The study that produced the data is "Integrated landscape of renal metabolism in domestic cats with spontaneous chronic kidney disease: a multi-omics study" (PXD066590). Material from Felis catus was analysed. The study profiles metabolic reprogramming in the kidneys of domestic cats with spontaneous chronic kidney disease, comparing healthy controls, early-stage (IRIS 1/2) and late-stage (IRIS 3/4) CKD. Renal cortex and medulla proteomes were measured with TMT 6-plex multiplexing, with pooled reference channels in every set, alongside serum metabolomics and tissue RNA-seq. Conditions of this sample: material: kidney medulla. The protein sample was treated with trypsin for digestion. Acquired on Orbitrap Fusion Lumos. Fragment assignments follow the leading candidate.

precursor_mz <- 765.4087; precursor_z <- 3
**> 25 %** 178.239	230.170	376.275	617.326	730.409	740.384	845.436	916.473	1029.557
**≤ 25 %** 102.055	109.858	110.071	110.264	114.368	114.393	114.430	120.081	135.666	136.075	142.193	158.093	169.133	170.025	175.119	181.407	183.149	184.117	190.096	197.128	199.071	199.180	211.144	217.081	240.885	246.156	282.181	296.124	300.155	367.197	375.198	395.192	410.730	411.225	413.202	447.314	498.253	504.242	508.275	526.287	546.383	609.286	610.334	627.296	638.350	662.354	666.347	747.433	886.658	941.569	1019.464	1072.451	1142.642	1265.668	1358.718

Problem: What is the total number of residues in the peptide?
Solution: A total of 21 residues.

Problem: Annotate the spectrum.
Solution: 175.119 -> y1 +R; 246.156 -> y2 +A; 375.198 -> y3 +E; 504.242 -> y4 +E; 617.326 -> y5 +L; 730.409 -> y6 +I; 845.436 -> y7 +D; 916.473 -> y8 +A; 1029.557 -> y9 +L; 1142.642 -> y10 +L; 1358.718 -> y12 +SE; 217.081 -> b2 +ES; 413.202 -> b4 +PV; 526.287 -> b5 +I; 1265.668 -> b12; 158.093 -> y1-NH3; 199.071 -> b2-H2O; 296.124 -> b3-H2O; 395.192 -> b4-H2O; 508.275 -> b5-H2O; 102.055 -> a1; 169.133 -> int(PV-CO); 183.149 -> int(IP-CO); 197.128 -> int(PV); 211.144 -> int(IP); 282.181 -> int(PLA); 300.155 -> int(LAD); 411.225 -> int(PLAE); 498.253 -> int(PLAES); 627.296 -> int(PLAESE)

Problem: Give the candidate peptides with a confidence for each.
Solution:
1. ESPVIPLAESELLADILEEAR, 99%

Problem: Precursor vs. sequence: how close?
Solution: Expected m/z 765.4090; deviation -0.5 ppm.

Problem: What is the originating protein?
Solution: Trans-1,2-dihydrobenzene-1,2-diol dehydrogenase (BAX, A0ABI7Y8B6), residues 303 to 323.

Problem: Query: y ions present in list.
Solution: y1, y2, y3, y4, y5, y6, y7, y8, y9, y10 and y12.

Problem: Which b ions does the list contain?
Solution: b2, b4, b5 and b12.